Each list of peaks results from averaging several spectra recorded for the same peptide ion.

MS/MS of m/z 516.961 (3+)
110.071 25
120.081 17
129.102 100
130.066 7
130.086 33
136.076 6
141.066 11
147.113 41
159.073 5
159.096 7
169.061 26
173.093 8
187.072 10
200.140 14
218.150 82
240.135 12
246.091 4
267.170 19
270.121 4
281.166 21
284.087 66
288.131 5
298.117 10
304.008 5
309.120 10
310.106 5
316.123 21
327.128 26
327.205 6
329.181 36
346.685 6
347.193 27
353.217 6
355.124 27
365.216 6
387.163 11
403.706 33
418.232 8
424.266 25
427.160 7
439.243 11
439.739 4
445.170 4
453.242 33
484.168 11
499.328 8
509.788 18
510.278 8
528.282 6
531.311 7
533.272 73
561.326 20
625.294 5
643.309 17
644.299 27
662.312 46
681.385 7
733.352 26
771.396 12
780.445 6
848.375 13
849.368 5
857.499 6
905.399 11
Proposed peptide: RLPGHMNVLLAEAK
Conf.: 99%
Calculated mass: 1547.8606 Da | Matched intensity: 46% | Protein's organism: Escherichia coli | Order not shown by the fragments: R1-G4
Ions assigned: immonium H (110.071); y1-H2O (129.102); y1-NH3 (130.086); y1 (147.113); y2-H2O (200.140); y2 (218.150); b5^2+ (281.166); internal-NVL (327.205); y3-H2O (329.181); b6^2+ (346.685); y3 (347.193); b7^2+ (403.706); y4 (418.232); b4 (424.266); b8^2+ (453.242); b9^2+ (509.788); y5 (531.311); b5 (561.326); y8 (857.499)

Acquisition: The biological source of the sample is Escherichia coli. These are HCD spectra.